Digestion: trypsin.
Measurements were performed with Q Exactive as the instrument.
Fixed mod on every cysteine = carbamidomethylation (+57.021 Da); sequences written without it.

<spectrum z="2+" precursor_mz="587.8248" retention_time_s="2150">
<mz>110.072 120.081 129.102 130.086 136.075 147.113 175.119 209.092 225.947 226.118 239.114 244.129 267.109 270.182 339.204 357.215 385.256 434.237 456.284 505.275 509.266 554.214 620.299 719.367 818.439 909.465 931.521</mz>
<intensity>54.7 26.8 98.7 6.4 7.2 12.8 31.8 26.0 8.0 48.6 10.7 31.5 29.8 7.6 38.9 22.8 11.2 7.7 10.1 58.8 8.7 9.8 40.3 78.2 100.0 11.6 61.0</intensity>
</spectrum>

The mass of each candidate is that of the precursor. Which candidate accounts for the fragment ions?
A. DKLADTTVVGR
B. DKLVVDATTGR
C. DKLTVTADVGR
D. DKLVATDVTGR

DKLVVDATTGR, listed as B.

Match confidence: 99%
Interpreted peaks: {"y8+": 818.439, "y7+": 719.367, "y9+": 931.521, "y5+": 505.275, "b2-H2O+": 226.118, "y6+": 620.299, "b3-H2O+": 339.204, "y1+": 175.119, "b2+": 244.129, "b3+": 357.215, "b4+": 456.284, "y4+": 434.237}